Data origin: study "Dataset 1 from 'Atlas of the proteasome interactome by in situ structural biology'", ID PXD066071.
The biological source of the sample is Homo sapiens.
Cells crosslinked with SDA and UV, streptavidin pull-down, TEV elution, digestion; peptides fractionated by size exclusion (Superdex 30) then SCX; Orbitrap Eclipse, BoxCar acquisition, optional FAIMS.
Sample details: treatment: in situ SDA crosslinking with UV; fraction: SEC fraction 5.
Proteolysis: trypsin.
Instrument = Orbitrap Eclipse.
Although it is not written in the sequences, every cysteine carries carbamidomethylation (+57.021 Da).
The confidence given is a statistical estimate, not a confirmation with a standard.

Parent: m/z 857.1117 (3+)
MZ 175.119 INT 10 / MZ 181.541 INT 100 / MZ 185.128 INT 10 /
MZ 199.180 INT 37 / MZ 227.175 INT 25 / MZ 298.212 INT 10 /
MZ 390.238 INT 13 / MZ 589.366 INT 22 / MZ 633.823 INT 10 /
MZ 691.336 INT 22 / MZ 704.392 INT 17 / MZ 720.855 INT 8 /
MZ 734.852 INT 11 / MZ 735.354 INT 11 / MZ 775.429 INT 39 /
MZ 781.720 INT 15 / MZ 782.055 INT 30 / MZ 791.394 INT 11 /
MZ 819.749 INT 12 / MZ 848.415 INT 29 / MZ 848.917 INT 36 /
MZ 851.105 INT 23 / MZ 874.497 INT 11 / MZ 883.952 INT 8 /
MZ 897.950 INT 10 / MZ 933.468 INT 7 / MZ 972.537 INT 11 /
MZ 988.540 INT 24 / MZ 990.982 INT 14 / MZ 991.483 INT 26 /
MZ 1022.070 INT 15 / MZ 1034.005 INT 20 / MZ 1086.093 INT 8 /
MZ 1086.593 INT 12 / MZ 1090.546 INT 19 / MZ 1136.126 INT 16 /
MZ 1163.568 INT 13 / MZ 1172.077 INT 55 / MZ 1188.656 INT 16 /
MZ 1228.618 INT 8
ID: IIYLNQLLQEDSLNVADLTSLR and a calcium ion in place of two protons (+37.947 Da), position not fixed by the fragments
Conf.: high, 90%
Not ruled out: n/a
Ion assignments:
MZ 175.119 INT 10 "y1" / MZ 181.541 INT 100 "unknown" / MZ 185.128 INT 10 "unknown" /
MZ 199.180 INT 37 "a2" / MZ 227.175 INT 25 "b2" / MZ 298.212 INT 10 "unknown" /
MZ 390.238 INT 13 "b3" / MZ 589.366 INT 22 "y5" / MZ 633.823 INT 10 "unknown" /
MZ 691.336 INT 22 "unknown" / MZ 704.392 INT 17 "y6" / MZ 720.855 INT 8 "unknown" /
MZ 734.852 INT 11 "unknown" / MZ 735.354 INT 11 "unknown" / MZ 775.429 INT 39 "y7" /
MZ 781.720 INT 15 "y20^3+" / MZ 782.055 INT 30 "y20^3+ isotope" / MZ 791.394 INT 11 "unknown" /
MZ 819.749 INT 12 "unknown" / MZ 848.415 INT 29 "unknown" / MZ 848.917 INT 36 "unknown" /
MZ 851.105 INT 23 "precursor-H2O^3+" / MZ 874.497 INT 11 "y8" / MZ 883.952 INT 8 "unknown" /
MZ 897.950 INT 10 "unknown" / MZ 933.468 INT 7 "unknown" / MZ 972.537 INT 11 "unknown" /
MZ 988.540 INT 24 "y9" / MZ 990.982 INT 14 "unknown" / MZ 991.483 INT 26 "unknown" /
MZ 1022.070 INT 15 "unknown" / MZ 1034.005 INT 20 "y18^2+" / MZ 1086.093 INT 8 "unknown" /
MZ 1086.593 INT 12 "unknown" / MZ 1090.546 INT 19 "y19^2+" / MZ 1136.126 INT 16 "unknown" /
MZ 1163.568 INT 13 "y20-NH3^2+" / MZ 1172.077 INT 55 "y20^2+" / MZ 1188.656 INT 16 "y11" /
MZ 1228.618 INT 8 "y21^2+"